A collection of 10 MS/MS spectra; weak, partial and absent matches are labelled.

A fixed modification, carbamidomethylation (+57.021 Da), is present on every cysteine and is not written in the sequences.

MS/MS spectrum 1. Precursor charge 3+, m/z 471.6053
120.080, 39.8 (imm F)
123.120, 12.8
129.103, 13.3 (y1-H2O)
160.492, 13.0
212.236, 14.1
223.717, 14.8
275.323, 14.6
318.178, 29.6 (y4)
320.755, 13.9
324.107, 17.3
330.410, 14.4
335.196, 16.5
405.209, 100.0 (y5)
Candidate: KGIHNFVVISGGGK
Match confidence: 0.60
Observed mass: 1411.794 Da

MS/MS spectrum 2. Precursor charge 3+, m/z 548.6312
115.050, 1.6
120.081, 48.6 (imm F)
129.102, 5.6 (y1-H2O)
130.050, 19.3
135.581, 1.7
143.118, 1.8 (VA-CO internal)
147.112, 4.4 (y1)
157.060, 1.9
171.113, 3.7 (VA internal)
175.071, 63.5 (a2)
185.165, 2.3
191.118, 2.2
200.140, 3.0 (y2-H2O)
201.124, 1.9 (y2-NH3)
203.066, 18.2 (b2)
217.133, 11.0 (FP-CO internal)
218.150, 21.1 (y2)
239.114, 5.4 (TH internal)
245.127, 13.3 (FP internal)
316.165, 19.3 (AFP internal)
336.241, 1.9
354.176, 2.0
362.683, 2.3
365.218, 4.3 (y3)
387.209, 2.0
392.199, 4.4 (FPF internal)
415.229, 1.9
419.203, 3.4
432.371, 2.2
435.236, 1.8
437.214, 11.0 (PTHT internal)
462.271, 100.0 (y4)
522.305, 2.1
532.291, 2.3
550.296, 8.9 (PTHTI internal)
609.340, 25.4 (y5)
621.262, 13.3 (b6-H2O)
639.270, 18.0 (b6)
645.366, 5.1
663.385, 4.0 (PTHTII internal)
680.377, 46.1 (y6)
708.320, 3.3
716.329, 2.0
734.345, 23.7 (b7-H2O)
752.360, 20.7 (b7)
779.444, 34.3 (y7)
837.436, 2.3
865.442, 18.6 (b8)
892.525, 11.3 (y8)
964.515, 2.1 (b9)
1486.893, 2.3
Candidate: DSPTHTIIVAFPFAK
Match confidence: 0.99
Matched intensity: 90%; Observed mass: 1642.872 Da

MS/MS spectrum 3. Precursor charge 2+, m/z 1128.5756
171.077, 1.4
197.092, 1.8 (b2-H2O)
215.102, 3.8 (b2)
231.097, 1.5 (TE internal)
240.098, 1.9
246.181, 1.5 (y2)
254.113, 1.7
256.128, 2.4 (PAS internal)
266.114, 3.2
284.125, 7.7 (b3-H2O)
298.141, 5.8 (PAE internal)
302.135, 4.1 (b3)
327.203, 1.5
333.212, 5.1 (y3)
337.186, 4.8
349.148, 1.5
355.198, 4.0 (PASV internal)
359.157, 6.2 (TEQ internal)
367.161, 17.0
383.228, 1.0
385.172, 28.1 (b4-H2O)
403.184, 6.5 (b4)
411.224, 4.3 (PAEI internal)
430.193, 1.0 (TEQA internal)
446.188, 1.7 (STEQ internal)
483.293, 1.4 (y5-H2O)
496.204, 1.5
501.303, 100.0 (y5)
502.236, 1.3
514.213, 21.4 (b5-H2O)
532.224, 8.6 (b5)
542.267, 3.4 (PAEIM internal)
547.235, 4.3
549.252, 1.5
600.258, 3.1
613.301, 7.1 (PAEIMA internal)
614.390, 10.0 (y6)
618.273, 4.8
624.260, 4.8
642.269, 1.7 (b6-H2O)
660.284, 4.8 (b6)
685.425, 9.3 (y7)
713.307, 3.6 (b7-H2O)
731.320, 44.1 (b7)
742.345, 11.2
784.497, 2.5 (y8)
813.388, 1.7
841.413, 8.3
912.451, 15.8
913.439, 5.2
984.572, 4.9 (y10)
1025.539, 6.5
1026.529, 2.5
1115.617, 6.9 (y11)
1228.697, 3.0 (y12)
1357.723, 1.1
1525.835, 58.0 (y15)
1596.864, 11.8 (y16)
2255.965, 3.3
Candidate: (ac)-ATSTEQAPAEIMAEVAIPASVK
Match confidence: 0.99
Matched intensity: 78%; Observed mass: 2255.137 Da

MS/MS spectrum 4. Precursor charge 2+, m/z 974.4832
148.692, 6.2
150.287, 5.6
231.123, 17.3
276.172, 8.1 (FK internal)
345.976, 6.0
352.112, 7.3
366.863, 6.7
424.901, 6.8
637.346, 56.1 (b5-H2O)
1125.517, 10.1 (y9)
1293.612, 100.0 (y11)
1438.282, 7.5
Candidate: IEFKHPAPPTYEEYAR
Match confidence: 0.60
Observed mass: 1946.952 Da

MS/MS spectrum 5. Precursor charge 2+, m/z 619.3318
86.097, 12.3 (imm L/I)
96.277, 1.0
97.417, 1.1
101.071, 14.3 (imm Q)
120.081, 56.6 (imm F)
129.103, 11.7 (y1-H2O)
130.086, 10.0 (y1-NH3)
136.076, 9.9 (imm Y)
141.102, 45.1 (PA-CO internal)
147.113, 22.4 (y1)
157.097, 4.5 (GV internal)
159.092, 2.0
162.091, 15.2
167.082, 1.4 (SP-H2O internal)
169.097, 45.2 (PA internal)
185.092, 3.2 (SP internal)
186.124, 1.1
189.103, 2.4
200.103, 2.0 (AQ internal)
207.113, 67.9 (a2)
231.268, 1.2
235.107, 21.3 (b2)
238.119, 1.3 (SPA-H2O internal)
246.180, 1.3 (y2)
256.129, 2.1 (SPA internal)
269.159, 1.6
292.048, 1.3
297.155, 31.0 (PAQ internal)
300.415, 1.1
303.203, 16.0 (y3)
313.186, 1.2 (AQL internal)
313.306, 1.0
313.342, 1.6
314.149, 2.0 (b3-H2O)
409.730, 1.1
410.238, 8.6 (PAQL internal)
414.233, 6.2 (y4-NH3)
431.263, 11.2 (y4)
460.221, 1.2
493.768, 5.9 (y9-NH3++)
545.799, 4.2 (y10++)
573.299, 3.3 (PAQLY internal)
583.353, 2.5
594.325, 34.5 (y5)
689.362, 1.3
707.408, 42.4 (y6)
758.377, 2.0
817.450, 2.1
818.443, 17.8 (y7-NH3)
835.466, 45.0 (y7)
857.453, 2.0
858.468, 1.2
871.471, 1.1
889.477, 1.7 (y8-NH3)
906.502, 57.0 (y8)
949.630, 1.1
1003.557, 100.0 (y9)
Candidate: FSPAQLYQGVK
Match confidence: 0.99
Matched intensity: 94%; Observed mass: 1236.649 Da

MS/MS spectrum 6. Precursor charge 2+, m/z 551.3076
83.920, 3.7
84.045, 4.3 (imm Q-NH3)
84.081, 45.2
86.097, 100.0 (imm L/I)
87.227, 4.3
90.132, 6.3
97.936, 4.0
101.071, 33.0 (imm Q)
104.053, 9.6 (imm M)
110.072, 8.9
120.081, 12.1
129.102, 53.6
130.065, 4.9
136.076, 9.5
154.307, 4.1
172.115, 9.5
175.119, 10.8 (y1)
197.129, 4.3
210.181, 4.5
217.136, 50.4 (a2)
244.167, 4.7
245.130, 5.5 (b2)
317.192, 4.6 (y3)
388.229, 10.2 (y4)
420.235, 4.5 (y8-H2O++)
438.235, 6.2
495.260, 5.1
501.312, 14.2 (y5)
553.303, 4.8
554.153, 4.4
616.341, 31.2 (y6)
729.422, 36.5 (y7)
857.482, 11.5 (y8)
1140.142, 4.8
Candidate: MLQLDLAAAR
Match confidence: 0.99
Matched intensity: 61%; Observed mass: 1100.601 Da

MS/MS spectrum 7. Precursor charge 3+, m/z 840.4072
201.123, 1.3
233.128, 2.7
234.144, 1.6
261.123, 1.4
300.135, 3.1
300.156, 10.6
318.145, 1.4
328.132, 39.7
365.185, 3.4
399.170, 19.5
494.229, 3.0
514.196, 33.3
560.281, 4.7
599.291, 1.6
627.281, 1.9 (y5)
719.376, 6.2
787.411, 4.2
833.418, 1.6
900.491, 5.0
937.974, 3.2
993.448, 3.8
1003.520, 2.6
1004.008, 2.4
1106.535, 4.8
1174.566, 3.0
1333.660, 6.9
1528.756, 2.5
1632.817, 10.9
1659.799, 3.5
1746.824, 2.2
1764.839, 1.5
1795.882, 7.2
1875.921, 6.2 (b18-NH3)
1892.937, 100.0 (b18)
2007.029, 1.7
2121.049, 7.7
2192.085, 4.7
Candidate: IAVVNAEGANTLYELYNGM(ox)FEGK
Match confidence: 0.60
Observed mass: 2518.200 Da

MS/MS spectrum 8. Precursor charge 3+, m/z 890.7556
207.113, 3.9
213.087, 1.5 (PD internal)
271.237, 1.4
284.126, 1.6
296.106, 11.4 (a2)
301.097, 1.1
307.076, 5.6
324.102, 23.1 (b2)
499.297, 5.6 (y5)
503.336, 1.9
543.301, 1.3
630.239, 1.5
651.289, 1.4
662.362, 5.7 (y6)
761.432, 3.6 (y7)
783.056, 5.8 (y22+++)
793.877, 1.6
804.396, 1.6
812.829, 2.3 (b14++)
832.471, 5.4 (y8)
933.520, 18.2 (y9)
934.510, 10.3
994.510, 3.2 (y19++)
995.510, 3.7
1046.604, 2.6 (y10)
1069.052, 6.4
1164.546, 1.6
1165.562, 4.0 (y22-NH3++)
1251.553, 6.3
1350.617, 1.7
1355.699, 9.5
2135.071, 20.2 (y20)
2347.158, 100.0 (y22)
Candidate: YCPDFGQGYDRGAHITAVYPVGAR
Match confidence: 0.90
Matched intensity: 77%; Observed mass: 2669.245 Da

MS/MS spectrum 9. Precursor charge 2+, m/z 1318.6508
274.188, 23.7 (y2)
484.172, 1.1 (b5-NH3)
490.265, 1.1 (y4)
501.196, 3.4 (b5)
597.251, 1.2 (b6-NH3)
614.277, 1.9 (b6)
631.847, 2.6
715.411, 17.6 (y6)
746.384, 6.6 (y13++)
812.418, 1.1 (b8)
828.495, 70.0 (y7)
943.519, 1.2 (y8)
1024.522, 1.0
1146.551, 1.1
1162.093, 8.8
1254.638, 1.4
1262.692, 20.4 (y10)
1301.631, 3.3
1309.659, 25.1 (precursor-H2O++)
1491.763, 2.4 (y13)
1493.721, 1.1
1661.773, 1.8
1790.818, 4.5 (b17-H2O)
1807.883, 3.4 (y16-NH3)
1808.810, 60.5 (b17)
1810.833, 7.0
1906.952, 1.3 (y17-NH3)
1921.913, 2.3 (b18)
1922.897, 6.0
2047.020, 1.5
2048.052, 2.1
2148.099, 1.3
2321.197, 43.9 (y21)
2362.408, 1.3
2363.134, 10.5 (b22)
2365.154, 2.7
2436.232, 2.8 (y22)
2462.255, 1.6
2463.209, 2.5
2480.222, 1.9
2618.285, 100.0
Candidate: EADNAIVVFGEGGDRYDIPKSEVR
Match confidence: 0.99
Matched intensity: 67%; Observed mass: 2635.287 Da

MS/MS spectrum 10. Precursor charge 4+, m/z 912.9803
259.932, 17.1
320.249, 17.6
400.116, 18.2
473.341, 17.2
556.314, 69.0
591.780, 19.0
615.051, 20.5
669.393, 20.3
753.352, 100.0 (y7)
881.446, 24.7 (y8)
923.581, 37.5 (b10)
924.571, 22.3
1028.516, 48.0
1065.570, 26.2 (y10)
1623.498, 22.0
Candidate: RVAGLVGAAKPQEITFTSGGTEADNLAIKGTADYAR
Match confidence: 0.60
Observed mass: 3647.892 Da

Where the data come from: The material is from Nitrososphaera viennensis EN76. Protease used: trypsin. Instrument of acquisition: Q Exactive Plus. The software merged each recognised isotope cluster into one peak at charge 1.